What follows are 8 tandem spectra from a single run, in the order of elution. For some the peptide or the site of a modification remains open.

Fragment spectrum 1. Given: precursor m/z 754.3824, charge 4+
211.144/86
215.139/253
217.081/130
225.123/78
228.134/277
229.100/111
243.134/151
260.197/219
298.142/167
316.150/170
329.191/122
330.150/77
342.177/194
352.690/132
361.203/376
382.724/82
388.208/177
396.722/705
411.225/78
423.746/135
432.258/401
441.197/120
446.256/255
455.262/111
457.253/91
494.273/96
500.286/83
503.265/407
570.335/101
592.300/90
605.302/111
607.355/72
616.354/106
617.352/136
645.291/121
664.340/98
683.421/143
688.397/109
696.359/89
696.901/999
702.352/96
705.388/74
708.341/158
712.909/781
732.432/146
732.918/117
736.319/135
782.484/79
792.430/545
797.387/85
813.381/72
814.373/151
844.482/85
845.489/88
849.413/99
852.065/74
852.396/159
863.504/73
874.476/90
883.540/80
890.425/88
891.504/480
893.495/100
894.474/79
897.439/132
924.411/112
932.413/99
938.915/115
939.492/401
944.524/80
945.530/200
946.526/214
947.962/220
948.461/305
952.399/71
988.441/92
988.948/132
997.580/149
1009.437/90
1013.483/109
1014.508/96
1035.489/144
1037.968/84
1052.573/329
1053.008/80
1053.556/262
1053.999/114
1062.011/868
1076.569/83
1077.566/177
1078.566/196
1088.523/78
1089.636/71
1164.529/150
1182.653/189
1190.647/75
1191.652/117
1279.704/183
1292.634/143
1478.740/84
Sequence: KVEHINAVPMTSLDSVKEWLNSC(+57.02)DIK with an M+1 precursor
ID confidence: 99%
Modifications: carbamidomethylation on C23; Calculated monoisotopic mass: 3012.5049 Da; Source protein: FACT complex subunit (NEMVEDRAFT_v1g247576, A7SV15)
Labelled peaks: 1062.011 y18++; 396.722 b7++; 792.430 b7+; 891.504 b8+; 361.203 b6++; 948.461 y16++ isotope; 446.256 b8++; 947.962 y16++; 260.197 y2+; 388.208 b7-NH3++; 316.150 internal-SLD; 298.142 internal-SLD-H2O; 708.341 y18+++; 1164.529 y9+; 1035.489 y8+; 1292.634 y10+; 897.439 y15++; 352.690 b6-NH3++; 645.291 internal-PMTSLD; 1013.483 y17++; 849.413 y7+; 494.273 b4+; 874.476 b8-NH3+; 696.359 y11++; 211.144 b2-NH3+; 797.387 y13++; 1478.740 y12+; 1053.008 y18-H2O++; 330.150 internal-PMT; 863.504 a8+; 607.355 b5+

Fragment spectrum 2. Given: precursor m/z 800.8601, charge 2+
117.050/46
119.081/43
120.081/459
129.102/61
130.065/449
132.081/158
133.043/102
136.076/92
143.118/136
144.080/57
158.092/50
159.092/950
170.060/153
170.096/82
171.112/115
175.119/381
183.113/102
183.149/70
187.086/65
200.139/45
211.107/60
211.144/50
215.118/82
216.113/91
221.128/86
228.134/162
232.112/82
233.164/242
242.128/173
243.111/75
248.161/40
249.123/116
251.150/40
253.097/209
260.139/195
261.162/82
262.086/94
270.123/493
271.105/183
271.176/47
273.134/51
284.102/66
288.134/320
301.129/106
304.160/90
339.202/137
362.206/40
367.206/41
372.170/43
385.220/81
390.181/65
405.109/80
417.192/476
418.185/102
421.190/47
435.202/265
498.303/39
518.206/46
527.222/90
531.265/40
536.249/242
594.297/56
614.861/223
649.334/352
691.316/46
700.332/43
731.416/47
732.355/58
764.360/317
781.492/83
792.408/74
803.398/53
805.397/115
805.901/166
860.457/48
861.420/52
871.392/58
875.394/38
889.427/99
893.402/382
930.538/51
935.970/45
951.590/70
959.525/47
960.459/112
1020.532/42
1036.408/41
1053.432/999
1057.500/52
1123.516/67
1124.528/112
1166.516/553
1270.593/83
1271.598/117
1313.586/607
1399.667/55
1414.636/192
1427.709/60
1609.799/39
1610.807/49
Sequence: WTFLC(+57.02)EDLTMER
ID confidence: 99%
Modifications: carbamidomethylation on C5; Calculated monoisotopic mass: 1599.7062 Da; Source protein: Uncharacterized protein (NEMVEDRAFT_v1g243058, A7S5T2); Cleavage: one end was not made by the enzyme
Labelled peaks: 1053.432 y8+; 159.092 imm(W); 1313.586 y10+; 1166.516 b9+; 270.123 b2-H2O+; 417.192 b3-H2O+; 120.081 imm(F); 893.402 y7+; 175.119 y1+; 649.334 y5+; 288.134 b2+; 764.360 y6+; 435.202 b3+; 233.164 internal-FL-CO; 536.249 y4+; 260.139 a2+; 1414.636 y11+; 249.123 internal-TF; 133.043 imm(C(cam)); 304.160 y2+; 527.222 y8++; 221.128 internal-TF-CO; 261.162 internal-FL; 405.109 internal-C(+57.02)ED; 158.092 y1-NH3+; 421.190 internal-FLC(+57.02); 1036.408 y8-NH3+; 362.206 internal-TFL; 875.394 y7-H2O+

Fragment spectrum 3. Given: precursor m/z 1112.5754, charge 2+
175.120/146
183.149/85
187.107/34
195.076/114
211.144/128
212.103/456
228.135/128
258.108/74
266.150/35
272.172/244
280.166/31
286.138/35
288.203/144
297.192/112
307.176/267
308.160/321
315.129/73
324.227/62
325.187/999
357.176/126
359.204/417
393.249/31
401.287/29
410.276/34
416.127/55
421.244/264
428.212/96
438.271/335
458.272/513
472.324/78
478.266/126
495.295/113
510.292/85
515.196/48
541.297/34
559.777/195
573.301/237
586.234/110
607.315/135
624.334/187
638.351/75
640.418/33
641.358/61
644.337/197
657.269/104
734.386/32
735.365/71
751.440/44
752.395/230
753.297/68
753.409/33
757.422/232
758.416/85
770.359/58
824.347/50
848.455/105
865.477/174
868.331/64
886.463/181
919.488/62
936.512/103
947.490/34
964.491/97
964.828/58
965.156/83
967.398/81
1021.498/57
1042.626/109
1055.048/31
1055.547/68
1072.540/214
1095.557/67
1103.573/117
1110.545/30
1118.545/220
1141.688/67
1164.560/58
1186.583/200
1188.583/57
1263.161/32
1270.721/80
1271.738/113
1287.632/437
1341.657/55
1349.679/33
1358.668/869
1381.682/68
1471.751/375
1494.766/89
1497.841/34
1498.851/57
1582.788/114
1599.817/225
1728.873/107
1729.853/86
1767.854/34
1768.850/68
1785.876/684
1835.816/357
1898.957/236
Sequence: NPLLGEQIATNWELADVSPR with an M+1 precursor
ID confidence: 99%
Modifications: none; Calculated monoisotopic mass: 2222.1331 Da; Source protein: Carboxymuconolactone decarboxylase-like domain-containing protein (NEMVEDRAFT_v1g247625, A7SVC5)
Labelled peaks: 325.187 b3+; 1358.668 y12+; 1785.876 y16+; 458.272 y4+; 212.103 b2+; 1287.632 y11+; 359.204 y3+; 1471.751 y13+; 438.271 b4+; 308.160 b3-NH3+; 307.176 b3-H2O+; 421.244 b4-NH3+; 272.172 y2+; 573.301 y5+; 1898.957 y17+; 757.422 y7+; 752.395 b7+; 1599.817 y14+; 1072.540 y9+; 1186.583 y10+; 644.337 y6+; 624.334 b6+; 886.463 y8+; 865.477 b8+; 175.120 y1+; 607.315 b6-NH3+; 211.144 internal-PL; 478.266 b5-NH3+; 1103.573 prec-NH3++; 1582.788 y14-NH3+; 195.076 b2-NH3+; 495.295 b5+; 297.192 a3+; 1728.873 y15+; 848.455 b8-NH3+; 936.512 b9+; 428.212 internal-LGEQ; 183.149 internal-PL-CO; 510.292 internal-PLLGE; 638.351 internal-PLLGEQ; 258.108 internal-EQ; 315.129 internal-GEQ; 735.365 b7-NH3+; 1768.850 y16-NH3+; 1055.547 y19++ isotope; 324.227 internal-PLL; 919.488 b9-NH3+; 1341.657 y12-NH3+; 286.138 internal-ADV; 187.107 internal-VS; 410.276 a4+; 1767.854 y16-H2O+; 734.386 b7-H2O+; 1055.048 y19++

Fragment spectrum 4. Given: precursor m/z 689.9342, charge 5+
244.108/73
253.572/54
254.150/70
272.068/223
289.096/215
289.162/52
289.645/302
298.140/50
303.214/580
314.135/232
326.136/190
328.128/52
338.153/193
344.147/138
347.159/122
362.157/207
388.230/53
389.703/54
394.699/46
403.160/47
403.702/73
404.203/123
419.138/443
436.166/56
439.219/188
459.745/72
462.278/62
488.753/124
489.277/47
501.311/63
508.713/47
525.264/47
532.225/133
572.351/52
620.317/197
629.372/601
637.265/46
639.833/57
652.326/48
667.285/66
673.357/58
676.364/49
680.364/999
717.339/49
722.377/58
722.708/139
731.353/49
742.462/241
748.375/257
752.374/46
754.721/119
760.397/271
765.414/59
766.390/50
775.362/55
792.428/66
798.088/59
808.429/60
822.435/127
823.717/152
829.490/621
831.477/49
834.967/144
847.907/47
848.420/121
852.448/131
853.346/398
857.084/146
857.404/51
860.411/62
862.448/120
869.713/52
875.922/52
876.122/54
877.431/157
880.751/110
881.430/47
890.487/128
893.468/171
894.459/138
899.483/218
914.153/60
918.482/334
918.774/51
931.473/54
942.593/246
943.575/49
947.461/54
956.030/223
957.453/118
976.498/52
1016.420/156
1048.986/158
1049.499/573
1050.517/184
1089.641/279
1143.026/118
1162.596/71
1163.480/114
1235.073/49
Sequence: HSHPFSLAVFGDHVYWTDWLMGLQMADKR with an M+1 precursor
ID confidence: 99%
Modifications: none; Calculated monoisotopic mass: 3443.6332 Da; Source protein: EGF-like domain-containing protein (NEMVEDRAFT_v1g61732, A7RIK9)
Labelled peaks: 303.214 y2+; 918.482 y8+; 748.375 y6+; 362.157 b3+; 620.317 y5+; 338.153 b6-H2O++; 439.219 b8++; 1048.986 b18++; 877.431 b8+; 823.717 y20+++; 344.147 b3-H2O+; 488.753 b9++; 404.203 b7++ isotope; 347.159 b6++; 957.453 y15++; 403.702 b7++; 459.745 y8++; 1162.596 y10+; 875.922 y14++; 976.498 b9+; 731.353 y6-NH3+; 1235.073 y20++; 525.264 y9++; 489.277 y4+; 403.160 internal-WTD; 847.907 b15++; 394.699 b7-H2O++

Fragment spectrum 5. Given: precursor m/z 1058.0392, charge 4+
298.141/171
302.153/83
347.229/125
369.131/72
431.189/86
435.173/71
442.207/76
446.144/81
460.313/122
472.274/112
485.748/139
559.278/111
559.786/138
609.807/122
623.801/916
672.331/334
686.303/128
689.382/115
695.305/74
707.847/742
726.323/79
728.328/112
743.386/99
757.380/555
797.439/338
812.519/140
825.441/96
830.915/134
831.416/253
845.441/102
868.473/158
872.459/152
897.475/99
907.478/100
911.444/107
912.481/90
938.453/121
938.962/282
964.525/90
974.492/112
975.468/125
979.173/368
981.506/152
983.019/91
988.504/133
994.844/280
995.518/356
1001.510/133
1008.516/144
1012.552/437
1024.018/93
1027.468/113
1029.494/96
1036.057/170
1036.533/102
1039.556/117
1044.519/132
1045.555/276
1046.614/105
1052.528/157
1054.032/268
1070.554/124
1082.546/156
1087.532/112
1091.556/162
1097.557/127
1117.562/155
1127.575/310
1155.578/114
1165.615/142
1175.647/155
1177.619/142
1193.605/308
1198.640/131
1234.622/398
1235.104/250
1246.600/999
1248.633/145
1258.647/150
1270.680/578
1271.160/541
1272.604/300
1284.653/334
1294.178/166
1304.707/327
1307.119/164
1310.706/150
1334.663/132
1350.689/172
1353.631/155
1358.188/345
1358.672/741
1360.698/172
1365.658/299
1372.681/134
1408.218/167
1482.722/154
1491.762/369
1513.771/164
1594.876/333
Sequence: HLDRPGFFFEPAVFTNVEDDMFIAKEESFGPVVIISK with an M+1 precursor
ID confidence: 90%
Modifications: none; Calculated monoisotopic mass: 4227.1027 Da; Source protein: 10-formyltetrahydrofolate dehydrogenase (NEMVEDRAFT_v1g200699, A7RQR3)
Labelled peaks: 1246.600 b10+; 623.801 b10++; 707.847 b12++; 757.380 b13++; 1491.762 y27++; 1358.188 y24++; 672.331 b11++; 1284.653 y23++; 1304.707 y12+; 1127.575 y20++; 938.962 b16++ isotope; 994.844 y27+++; 1054.032 y19-H2O++; 831.416 b14++ isotope; 298.141 internal-EPA; 1513.771 b13+; 1052.528 b18++; 1117.562 b9+; 1175.647 y11+; 812.519 y8+; 485.748 b8++; 830.915 b14++; 347.229 y3+; 975.468 b25+++; 460.313 y4+; 938.453 b16++; 559.278 b9++; 1046.614 y10+

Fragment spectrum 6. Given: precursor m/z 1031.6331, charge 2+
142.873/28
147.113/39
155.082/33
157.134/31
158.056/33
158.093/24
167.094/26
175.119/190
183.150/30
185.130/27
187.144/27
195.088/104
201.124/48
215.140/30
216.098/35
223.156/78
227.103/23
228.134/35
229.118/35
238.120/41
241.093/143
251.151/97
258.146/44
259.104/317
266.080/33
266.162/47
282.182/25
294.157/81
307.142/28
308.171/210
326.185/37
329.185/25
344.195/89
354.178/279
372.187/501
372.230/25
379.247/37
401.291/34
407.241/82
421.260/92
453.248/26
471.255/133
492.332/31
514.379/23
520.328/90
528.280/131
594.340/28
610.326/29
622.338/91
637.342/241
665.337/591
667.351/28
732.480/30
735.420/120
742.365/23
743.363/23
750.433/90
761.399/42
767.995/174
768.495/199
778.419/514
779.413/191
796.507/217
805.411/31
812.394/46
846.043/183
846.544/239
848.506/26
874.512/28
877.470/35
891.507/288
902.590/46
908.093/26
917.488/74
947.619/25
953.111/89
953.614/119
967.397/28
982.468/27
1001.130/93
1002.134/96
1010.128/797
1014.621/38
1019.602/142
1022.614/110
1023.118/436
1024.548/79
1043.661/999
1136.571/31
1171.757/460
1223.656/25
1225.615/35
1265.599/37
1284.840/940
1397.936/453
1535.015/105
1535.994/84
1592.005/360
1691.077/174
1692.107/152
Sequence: (+43.01)-NTIVGHILKPTIFALLLR
ID confidence: 90%
Modifications: carbamylation on the N-terminus; Calculated monoisotopic mass: 2061.2463 Da; Source protein: Uncharacterized protein (NEMVEDRAFT_v1g247592, A7SV43)
Labelled peaks: 1043.661 y9+; 1284.840 y11+; 665.337 b6+; 778.419 b7+; 372.187 b3+; 1171.757 y10+; 1397.936 y12+; 1023.118 prec-NH3++; 1592.005 y14+; 259.104 b2+; 891.507 b8+; 354.178 b3-H2O+; 637.342 a6+; 846.544 y15++ isotope; 796.507 y14++; 308.171 internal-GHI; 768.495 y13++ isotope; 175.119 y1+; 846.043 y15++; 1691.077 y15+; 767.995 y13++; 241.093 b2-H2O+; 1019.602 b9+; 471.255 b4+; 528.280 b5+; 953.614 y17++ isotope; 1022.614 prec-H2O++; 195.088 internal-GH; 251.151 internal-HI; 421.260 internal-GHIL; 344.195 a3+; 953.111 y17++; 407.241 internal-IVGH; 294.157 internal-VGH; 223.156 internal-HI-CO; 902.590 y16++; 761.399 b7-NH3+; 401.291 y3+; 158.056 b1+; 492.332 internal-HILK; 157.134 internal-AL-CO; 215.140 internal-TI; 732.480 y6+; 187.144 internal-TI-CO; 185.130 internal-AL; 453.248 b4-H2O+; 167.094 internal-GH-CO; 158.093 y1-NH3+; 514.379 y4+

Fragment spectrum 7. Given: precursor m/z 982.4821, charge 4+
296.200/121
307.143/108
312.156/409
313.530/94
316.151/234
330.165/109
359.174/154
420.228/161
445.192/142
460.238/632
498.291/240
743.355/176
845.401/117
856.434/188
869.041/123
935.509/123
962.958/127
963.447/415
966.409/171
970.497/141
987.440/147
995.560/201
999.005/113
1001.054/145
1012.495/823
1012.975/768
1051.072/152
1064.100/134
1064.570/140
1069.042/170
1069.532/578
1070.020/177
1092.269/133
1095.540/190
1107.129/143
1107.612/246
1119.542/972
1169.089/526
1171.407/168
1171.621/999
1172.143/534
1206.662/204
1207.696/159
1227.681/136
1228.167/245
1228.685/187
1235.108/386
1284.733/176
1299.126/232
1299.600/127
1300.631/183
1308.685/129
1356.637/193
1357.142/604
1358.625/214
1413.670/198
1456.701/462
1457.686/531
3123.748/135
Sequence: LSEVQDALGVSLDEMVTIVESTLHSEAYTKEELC(+57.02)K with an M+3 precursor
ID confidence: 90%
Modifications: carbamidomethylation on C34; Calculated monoisotopic mass: 3922.9068 Da; Source protein: N-acetylgalactosamine kinase (NEMVEDRAFT_v1g197607, A7RIH5)
Labelled peaks: 1119.542 y19++; 1012.495 y17++; 1357.142 y23++ isotope; 1169.089 y20++; 1456.701 b14+; 312.156 b3-H2O+; 316.151 internal-SEV; 1299.126 y22++; 1356.637 y23++; 856.434 b8+; 743.355 b7+; 1069.042 y18++; 420.228 y3+; 445.192 internal-SLDE; 962.958 y16++; 330.165 b3+; 307.143 y2+

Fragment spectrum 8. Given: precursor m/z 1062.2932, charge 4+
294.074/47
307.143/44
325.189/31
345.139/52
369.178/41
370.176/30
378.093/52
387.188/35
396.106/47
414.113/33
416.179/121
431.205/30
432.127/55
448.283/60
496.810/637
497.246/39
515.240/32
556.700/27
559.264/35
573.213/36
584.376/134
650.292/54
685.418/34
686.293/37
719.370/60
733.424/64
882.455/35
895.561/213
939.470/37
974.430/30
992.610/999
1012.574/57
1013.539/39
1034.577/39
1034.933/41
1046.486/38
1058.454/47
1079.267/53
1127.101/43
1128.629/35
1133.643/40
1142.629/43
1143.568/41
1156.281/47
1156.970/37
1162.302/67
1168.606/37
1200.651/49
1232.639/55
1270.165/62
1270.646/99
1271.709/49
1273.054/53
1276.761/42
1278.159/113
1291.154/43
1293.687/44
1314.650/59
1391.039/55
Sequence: TENAPFWQLLNIFAFGTYTDYKDNMGTLPPLTPVQIK with an M+2 precursor
ID confidence: 55%
Labelled peaks: 992.610 y9+; 496.810 y9++; 895.561 y8+; 584.376 y5+; 416.179 b4+; 448.283 y8++; 1314.650 b11+; 345.139 b3+; 1291.154 y23-H2O++; 559.264 internal-PFWQ; 685.418 y6+; 325.189 internal-PVQ; 431.205 internal-PFW; 974.430 b8+

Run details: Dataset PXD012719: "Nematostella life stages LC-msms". Sample from Nematostella vectensis. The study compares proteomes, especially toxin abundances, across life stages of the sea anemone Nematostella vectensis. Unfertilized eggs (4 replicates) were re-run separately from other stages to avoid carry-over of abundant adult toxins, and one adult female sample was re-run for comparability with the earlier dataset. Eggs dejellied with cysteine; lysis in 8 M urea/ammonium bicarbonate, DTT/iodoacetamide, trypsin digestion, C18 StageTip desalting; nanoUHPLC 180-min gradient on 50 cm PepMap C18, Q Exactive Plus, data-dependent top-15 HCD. Digestion protease: trypsin. Fragmentation type: HCD.